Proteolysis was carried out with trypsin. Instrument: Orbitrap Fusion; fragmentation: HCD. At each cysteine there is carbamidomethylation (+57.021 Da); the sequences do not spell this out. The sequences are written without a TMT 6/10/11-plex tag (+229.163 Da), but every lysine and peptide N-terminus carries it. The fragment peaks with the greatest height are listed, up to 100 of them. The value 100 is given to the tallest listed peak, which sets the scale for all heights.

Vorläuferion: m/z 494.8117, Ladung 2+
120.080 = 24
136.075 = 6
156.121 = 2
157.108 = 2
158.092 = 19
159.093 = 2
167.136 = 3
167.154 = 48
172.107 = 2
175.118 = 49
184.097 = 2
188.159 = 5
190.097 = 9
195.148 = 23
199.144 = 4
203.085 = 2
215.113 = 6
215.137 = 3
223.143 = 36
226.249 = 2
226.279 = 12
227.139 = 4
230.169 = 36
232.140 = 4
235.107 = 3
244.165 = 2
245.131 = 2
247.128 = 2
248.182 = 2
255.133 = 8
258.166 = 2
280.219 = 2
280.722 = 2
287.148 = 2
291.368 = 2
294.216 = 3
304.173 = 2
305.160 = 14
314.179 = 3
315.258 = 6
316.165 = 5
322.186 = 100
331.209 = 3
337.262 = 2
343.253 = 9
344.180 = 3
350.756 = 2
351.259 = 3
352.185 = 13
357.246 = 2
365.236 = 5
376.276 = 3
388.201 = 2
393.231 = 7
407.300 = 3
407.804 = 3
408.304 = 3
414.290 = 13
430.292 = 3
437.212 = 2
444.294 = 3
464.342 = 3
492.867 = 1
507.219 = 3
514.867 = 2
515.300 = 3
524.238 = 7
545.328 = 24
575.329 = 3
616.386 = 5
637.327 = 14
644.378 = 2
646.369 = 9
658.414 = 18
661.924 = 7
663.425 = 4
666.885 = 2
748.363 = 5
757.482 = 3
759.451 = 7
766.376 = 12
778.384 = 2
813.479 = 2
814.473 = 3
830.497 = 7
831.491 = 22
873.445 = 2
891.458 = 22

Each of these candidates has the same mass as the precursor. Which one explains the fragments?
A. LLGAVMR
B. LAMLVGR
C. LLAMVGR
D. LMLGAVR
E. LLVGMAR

Option B.

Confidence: 0.99
Fragment annotation:
| m/z | ion |
|---|---|
| 175.118 | y1 |
| 230.169 | cleaved tag |
| 545.328 | b3 |
| 158.092 | y1-17 |
| 658.414 | b4 |
| 414.290 | b2 |
| 646.369 | y6 |
| 343.253 | b1 |
| 315.258 | a1 |
| 215.113 | y2-17 |
| 232.140 | y2 |
| 757.482 | b5 |
| 444.294 | y4 |
| 575.329 | y5 |
| 314.179 | y3-17 |
| 331.209 | y3 |
| 157.108 | y1-18 |
| 159.093 | y1-17+i |